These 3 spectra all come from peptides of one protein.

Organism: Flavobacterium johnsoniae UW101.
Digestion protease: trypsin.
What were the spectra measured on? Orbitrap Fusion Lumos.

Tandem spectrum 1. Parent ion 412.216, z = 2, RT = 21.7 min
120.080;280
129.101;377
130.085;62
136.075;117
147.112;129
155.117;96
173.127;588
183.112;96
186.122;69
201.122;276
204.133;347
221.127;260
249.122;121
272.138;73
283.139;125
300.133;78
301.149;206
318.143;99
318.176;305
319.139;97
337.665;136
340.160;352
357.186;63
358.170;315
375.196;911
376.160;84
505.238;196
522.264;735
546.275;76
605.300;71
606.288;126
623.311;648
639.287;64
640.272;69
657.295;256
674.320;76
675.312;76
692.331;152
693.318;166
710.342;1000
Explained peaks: y1 at 147.11, y2 at 204.13, y3 at 318.18, y4 at 375.20, y5 at 522.26, y6 at 623.31, y7 at 710.34, b2 at 201.12, y1-H2O at 129.10, y1-NH3 at 130.09, y2-H2O at 186.12, y3-NH3 at 301.15, y4-H2O at 357.19, y4-NH3 at 358.17, y5-NH3 at 505.24, y6-H2O at 605.30, y6-NH3 at 606.29, y7-H2O at 692.33, y7-NH3 at 693.32, b2-H2O at 183.11, a2 at 173.13, int TF-CO at 221.13, int TF at 249.12, int FGN at 319.14, int FGNG at 376.16, imm F at 120.08
Hits:
- ISTFGNGK [near certain, 99%]

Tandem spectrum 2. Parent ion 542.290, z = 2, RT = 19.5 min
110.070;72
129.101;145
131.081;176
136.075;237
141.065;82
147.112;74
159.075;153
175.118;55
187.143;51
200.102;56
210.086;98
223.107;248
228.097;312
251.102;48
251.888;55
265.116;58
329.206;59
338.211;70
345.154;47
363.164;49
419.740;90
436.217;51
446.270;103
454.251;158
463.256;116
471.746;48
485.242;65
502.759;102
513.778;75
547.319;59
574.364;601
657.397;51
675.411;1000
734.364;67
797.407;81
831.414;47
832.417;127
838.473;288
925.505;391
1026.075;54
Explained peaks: y1 at 147.11, y5 at 574.36, y6 at 675.41, y6++ at 338.21, y7 at 838.47, y7++ at 419.74, y8 at 925.51, y8++ at 463.26, y9++ at 513.78, b2 at 159.08, y1-H2O at 129.10, y6-H2O at 657.40, y6-H2O++ at 329.21, y8-H2O++ at 454.25, b2-H2O at 141.07, b3-H2O at 228.10, a2 at 131.08, int SY-CO at 223.11, int SY at 251.10, int YT at 265.12, imm Y at 136.08
Hits:
- GTSYTGTIRK [near certain, 99%]

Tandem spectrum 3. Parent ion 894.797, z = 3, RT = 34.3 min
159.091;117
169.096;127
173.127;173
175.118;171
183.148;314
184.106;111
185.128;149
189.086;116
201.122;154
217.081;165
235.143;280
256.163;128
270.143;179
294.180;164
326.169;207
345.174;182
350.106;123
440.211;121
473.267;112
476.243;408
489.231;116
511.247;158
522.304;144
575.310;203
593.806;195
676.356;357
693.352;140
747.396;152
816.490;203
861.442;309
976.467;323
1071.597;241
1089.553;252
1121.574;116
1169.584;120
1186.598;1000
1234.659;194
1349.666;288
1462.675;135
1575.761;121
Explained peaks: y4 at 476.24, y5 at 575.31, y6 at 676.36, y7 at 747.40, y8 at 861.44, y9 at 976.47, y10 at 1089.55, y11 at 1186.60, y11++ at 593.81, y12 at 1349.67, b2 at 217.08, b3 at 345.17, b4 at 473.27, b10 at 1071.60, b11 at 1234.66, y11-NH3 at 1169.58, a2 at 189.09, int LS-CO at 173.13, int LS at 201.12, int PLD at 326.17, int PLDN at 440.21, int YPLD at 489.23, int PLDNA at 511.25
Hits:
- DTKKPTLSSLYVYPLDNATVNQSK [near certain, 99%]

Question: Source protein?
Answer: Zoocin A peptidase family M23 (Fjoh_0119, A5FNQ4).

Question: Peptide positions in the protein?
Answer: ISTFGNGK (79-86), DTKKPTLSSLYVYPLDNATVNQSK (183-206), GTSYTGTIRK (438-447).

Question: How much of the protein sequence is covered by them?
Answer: The protein has 562 residues and they cover 42 of them (7%).